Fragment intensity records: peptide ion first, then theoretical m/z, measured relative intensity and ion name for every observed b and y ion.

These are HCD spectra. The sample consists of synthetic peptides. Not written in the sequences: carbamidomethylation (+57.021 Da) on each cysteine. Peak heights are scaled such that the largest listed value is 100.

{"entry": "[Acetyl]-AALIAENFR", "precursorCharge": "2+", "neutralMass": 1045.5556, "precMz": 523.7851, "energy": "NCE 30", "Mz": [175.119, 185.092, 298.176, 322.187, 375.201, 411.260, 431.743, 436.230, 482.297, 565.273, 636.310, 749.394, 862.478, 933.515], "ab": [3, 22, 60, 2, 3, 13, 1, 8, 2, 20, 100, 71, 6, 1], "annotation": ["y1", "b2", "b3", "y2", "y6(2+)", "b4", "y7(2+)", "y3", "b5", "y4", "y5", "y6", "y7", "y8"]}

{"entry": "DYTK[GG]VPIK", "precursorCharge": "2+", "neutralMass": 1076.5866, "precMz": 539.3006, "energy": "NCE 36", "Mz": [147.113, 260.197, 279.098, 357.250, 380.145, 400.255, 456.318, 698.456, 799.504], "ab": [29, 9, 14, 100, 3, 4, 31, 14, 32], "annotation": ["y1", "y2", "b2", "y3", "b3", "y6(2+)", "y4", "y5", "y6"]}

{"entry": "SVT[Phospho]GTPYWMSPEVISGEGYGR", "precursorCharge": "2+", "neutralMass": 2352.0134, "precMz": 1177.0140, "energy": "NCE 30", "Mz": [232.140, 368.122, 395.204, 452.225, 526.191, 638.289, 725.321, 784.364, 838.405, 914.422, 937.474, 964.946, 1163.569, 1250.601, 1381.642, 1567.721, 1827.837], "ab": [5, 7, 5, 19, 7, 13, 40, 7, 27, 45, 11, 5, 100, 90, 51, 27, 16], "annotation": ["y2", "b3", "y3", "y4", "b5", "y6", "y7", "y14(2+)", "y8", "y16(2+)", "y9", "y17(2+)", "y11", "y12", "y13", "y14", "y16"]}

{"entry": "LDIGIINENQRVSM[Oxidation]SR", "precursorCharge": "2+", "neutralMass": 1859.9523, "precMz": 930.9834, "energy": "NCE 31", "Mz": [175.119, 229.118, 262.151, 342.202, 399.224, 496.218, 497.248, 512.308, 595.287, 625.392, 675.333, 760.386, 816.928, 868.477, 993.489, 1266.680, 1365.749], "ab": [22, 10, 10, 4, 34, 4, 8, 18, 4, 4, 2, 2, 100, 4, 2, 4, 2], "annotation": ["y1", "b2", "y2", "b3", "b4", "y4", "y8(2+)", "b5", "y5", "b6", "y11(2+)", "y13(2+)", "y14(2+)", "b8", "y8", "b11", "b12"]}

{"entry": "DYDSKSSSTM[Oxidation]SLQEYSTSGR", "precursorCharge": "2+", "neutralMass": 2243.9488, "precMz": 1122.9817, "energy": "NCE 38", "Mz": [175.119, 232.140, 279.098, 319.172, 394.124, 420.220, 481.157, 507.252, 670.315, 696.284, 783.316, 799.358, 927.417, 1040.501, 1127.533], "ab": [36, 17, 85, 35, 79, 33, 39, 100, 90, 43, 14, 82, 75, 19, 82], "annotation": ["y1", "y2", "b2", "y3", "b3", "y4", "b4", "y5", "y6", "b6", "b7", "y7", "y8", "y9", "y10"]}

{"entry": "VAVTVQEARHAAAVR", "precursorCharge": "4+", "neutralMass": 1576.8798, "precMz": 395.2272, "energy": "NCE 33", "Mz": [171.113, 175.119, 270.181, 274.187, 312.682, 345.224, 390.733, 403.227, 416.262, 426.252, 436.909, 487.299, 490.773, 554.802, 604.336, 624.358, 654.860, 704.394], "ab": [26, 23, 2, 2, 3, 4, 1, 3, 7, 25, 2, 8, 23, 75, 50, 10, 100, 4], "annotation": ["b2", "y1", "b3", "y2", "y6(2+)", "y3", "y7(2+)", "y11(3+)", "y4", "y8(2+)", "y12(3+)", "y5", "y9(2+)", "y10(2+)", "y11(2+)", "y6", "y12(2+)", "y13(2+)"]}

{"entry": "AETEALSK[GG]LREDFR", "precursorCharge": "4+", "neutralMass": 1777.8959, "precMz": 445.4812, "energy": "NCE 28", "Mz": [175.119, 201.087, 302.135, 322.187, 361.683, 388.876, 418.225, 426.570, 431.177, 437.214, 450.249, 502.214, 526.946, 539.294, 566.257, 582.810, 639.352, 674.870, 739.392], "ab": [1, 21, 14, 51, 2, 3, 12, 3, 4, 1, 1, 7, 6, 15, 1, 100, 33, 80, 17], "annotation": ["y1", "b2", "b3", "y2", "y5(2+)", "y8(3+)", "y6(2+)", "y9(3+)", "b4", "y3", "y10(3+)", "b5", "y12(3+)", "y7(2+)", "y4", "y8(2+)", "y9(2+)", "y10(2+)", "y11(2+)"]}

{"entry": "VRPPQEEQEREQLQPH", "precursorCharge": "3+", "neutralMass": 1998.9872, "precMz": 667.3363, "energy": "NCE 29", "Mz": [156.077, 253.130, 256.177, 381.188, 625.318, 647.313, 689.839, 707.383, 753.868, 810.410, 824.390, 836.426, 872.916, 874.440, 922.966], "ab": [8, 40, 6, 1, 2, 2, 2, 2, 8, 12, 1, 1, 12, 100, 1], "annotation": ["y1", "y2", "b2", "y3", "b10(2+)", "y10(2+)", "b11(2+)", "b6", "b12(2+)", "b13(2+)", "y13(2+)", "b7", "y14(2+)", "b14(2+)", "b15(2+)"]}